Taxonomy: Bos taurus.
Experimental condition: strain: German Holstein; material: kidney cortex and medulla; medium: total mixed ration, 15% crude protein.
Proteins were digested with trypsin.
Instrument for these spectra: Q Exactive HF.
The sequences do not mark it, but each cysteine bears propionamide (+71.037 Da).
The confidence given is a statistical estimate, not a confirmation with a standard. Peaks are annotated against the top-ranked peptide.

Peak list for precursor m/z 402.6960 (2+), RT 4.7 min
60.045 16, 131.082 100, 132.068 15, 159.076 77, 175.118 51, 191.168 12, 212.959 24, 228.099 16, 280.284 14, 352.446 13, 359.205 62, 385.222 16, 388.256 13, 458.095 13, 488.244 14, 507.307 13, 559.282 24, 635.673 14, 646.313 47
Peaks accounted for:
175.118 y1 +R
359.205 y3 +PS
488.244 y4 +E
559.282 y5 +A
646.313 y6 +S
159.076 b2 +SA
228.099 b3-18
60.045 a1
131.082 a2
Possible peptides:
1. SASAEPSR 99%
Theoretical neutral mass: 803.3773 Da | Explained intensity: 73% | Backbone bonds with an ion: 5 of 7 | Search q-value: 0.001 | Protein: Enoyl-[acyl-carrier-protein] reductase, mitochondrial (MECR, Q7YS70) | Protein positions: 35-42 | Protein's organism: Bos taurus | Precursor neutral mass: 803.377 Da | Cleavage: one end was not made by the enzyme | Order not fixed by the main ion series: S1-A2, P6-S7